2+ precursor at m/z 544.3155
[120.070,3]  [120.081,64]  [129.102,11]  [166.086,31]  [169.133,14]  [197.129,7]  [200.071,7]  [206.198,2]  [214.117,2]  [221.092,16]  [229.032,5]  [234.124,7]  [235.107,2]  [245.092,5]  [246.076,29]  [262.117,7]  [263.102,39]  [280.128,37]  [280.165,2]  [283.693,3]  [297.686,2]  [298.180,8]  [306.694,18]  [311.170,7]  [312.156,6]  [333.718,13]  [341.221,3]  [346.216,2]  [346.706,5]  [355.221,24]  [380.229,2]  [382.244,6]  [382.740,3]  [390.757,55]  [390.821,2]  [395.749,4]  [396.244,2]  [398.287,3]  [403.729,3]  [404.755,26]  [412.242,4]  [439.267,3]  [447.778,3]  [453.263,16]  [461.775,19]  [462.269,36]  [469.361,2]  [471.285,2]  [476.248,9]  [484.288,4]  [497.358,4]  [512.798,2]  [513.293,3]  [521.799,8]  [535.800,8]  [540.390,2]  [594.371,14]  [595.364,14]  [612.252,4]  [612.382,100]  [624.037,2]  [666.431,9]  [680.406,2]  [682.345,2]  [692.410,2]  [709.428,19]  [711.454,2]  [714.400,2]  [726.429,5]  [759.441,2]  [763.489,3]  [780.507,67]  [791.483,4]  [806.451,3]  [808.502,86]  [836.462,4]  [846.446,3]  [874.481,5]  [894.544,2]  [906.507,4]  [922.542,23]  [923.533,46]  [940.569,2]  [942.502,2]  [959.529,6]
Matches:
1) KLRVDPVNF [0.99]
Precursor error: -2.0 ppm | Share of listed intensity explained: 66% | Cleavages seen: 8 of 8 | Measured neutral mass: 1086.616 Da
Peak assignments: y1 166.086 | y2 280.128 | y4 476.248 | y7 846.446 | y8 959.529 | b3 398.287 | b4 497.358 | b5 612.382 | b5++ 306.694 | b6 709.428 | b6++ 355.221 | b7 808.502 | b7++ 404.755 | b8 922.542 | b8++ 461.775 | y2-H2O 262.117 | y2-NH3 263.102 | y8-NH3 942.502 | b5-H2O 594.371 | b5-H2O++ 297.686 | b5-NH3++ 298.180 | b6-NH3 692.410 | b6-H2O++ 346.216 | b6-NH3++ 346.706 | b7-NH3 791.483 | b7-H2O++ 395.749 | b7-NH3++ 396.244 | b8-NH3++ 453.263 | a4 469.361 | a7 780.507 | a8 894.544 | precursor-NH3++ 535.800 | internal PV-CO 169.133 | internal PV 197.129 | internal VN 214.117 | internal PVN 311.170 | internal VDP 312.156 | internal LRVD 484.288 | immonium F 120.081

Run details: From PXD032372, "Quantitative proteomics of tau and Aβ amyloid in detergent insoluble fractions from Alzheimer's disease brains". Derived from Homo sapiens. The digest was prepared with Lys-N. Spectra were acquired by HCD fragmentation; the instrument was Orbitrap Eclipse.